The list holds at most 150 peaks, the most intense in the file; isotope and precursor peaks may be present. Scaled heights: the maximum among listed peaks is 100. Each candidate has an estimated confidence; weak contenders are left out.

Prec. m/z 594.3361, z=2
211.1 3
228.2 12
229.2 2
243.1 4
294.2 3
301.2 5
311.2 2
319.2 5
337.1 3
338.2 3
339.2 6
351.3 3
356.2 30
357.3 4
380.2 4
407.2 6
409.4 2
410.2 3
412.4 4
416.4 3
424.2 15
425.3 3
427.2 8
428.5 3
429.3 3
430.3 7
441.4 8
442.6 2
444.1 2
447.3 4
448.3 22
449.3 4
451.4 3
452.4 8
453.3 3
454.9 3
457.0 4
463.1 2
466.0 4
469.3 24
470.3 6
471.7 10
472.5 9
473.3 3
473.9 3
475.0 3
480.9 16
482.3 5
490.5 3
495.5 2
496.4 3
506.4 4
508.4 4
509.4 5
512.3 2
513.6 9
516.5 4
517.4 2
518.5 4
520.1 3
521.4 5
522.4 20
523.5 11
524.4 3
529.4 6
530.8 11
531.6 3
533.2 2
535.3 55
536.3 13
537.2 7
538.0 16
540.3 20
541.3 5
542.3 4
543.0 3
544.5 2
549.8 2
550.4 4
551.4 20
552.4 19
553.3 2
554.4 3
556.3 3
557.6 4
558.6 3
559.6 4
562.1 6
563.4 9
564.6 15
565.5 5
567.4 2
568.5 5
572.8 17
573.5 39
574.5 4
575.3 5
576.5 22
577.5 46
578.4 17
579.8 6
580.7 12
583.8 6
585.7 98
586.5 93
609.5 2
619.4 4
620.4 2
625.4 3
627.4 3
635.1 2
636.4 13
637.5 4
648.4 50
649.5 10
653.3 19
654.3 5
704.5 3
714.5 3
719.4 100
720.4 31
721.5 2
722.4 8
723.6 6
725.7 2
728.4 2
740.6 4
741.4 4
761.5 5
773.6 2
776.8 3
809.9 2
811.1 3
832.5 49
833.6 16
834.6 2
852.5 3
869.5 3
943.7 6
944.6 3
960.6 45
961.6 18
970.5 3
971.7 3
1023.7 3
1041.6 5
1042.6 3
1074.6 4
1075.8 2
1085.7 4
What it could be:
#1 INQLALSETAK (secure, 99%)
Mods: none
Elemental formula: C51H90N14O18
Calculated monoisotopic mass: 1186.6558 Da
Error: +1.6 ppm
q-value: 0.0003
From protein: Uncharacterized protein YdcI (ydcI, O31489)
Residues: 594-604
Species: Bacillus subtilis
Observed mass: 1186.658 Da
Order not fixed by the main ion series: none
Peak assignments: y3 = 319.2 | y4 = 448.3 | y5 = 535.3 | y6 = 648.4 | y7 = 719.4 | y8 = 832.5 | y9 = 960.6 | y9^2 = 480.9 | y10 = 1074.6 | y10^2 = 538.0 | b2 = 228.2 | b3 = 356.2 | b4 = 469.3 | b5 = 540.3 | b6 = 653.3 | b8 = 869.5 | b9 = 970.5 | b10 = 1041.6 | y3-H2O = 301.2 | y4-H2O = 430.3 | b2-NH3 = 211.1 | b3-NH3 = 339.2 | b4-H2O = 451.4 | b4-NH3 = 452.4 | b5-H2O = 522.4 | b6-NH3 = 636.4 | b8-NH3 = 852.5 | a4 = 441.4 | prec-H2O^2 = 585.7 | b3 iso1 = 357.3 | y4 iso1 = 449.3 | b4-NH3 iso1 = 453.3 | b4 iso1 = 470.3 | y5 iso1 = 536.3 | b5 iso1 = 541.3 | b6-NH3 iso1 = 637.5 | y6 iso1 = 649.5 | b6 iso1 = 654.3 | y7 iso1 = 720.4 | y8 iso1 = 833.6 | y9 iso1 = 961.6 | b10 iso1 = 1042.6 | y10 iso1 = 1075.8

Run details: Source species: Bacillus subtilis subsp. subtilis str. 168. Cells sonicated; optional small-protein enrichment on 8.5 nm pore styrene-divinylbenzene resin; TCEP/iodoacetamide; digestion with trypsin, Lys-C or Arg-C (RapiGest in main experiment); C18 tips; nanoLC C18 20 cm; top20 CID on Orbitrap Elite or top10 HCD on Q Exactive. Experimental condition: strain: 168 trp+; material: cells; extract: Lys-C digest; method: LTQ Orbitrap Elite, CID. Digestion enzyme: trypsin. For these spectra the fragmentation method was CID. The fragment scans are low resolution (about ±0.5 m/z).